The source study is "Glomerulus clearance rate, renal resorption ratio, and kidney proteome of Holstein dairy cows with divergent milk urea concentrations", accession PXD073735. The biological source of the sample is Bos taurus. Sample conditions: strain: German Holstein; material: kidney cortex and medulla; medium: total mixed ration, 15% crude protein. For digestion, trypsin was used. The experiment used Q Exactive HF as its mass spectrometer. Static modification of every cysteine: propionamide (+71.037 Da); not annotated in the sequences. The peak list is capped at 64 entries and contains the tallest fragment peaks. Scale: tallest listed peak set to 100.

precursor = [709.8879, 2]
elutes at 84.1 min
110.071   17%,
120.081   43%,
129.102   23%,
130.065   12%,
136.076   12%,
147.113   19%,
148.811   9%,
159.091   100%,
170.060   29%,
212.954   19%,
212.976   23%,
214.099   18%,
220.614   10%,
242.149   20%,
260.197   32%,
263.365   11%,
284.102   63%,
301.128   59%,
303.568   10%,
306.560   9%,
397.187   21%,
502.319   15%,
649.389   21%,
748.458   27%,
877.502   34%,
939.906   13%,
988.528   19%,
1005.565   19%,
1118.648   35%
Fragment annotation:
147.113: y1 +K
260.197: y2 +L
502.319: y4 +LE
649.389: y5 +F
748.458: y6 +V
877.502: y7 +E
1005.565: y8 +Q
1118.648: y9 +L
301.128: b2 +WN
129.102: y1-H2O
988.528: y8-NH3
284.102: b2-NH3
397.187: b3-NH3
242.149: internal LQ
120.081: immonium F
159.091: immonium W
Rank 1: WNLQEVFLELK
Match probability: 0.99
PTMs: none; Calculated mass: 1417.7606 Da; Precursor error: +0.5 ppm; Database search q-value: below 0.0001; Protein match: Cytochrome c oxidase assembly factor 1 (COA1, A0AAA9SDW3); Species: Bos taurus; Measured neutral mass: 1417.761 Da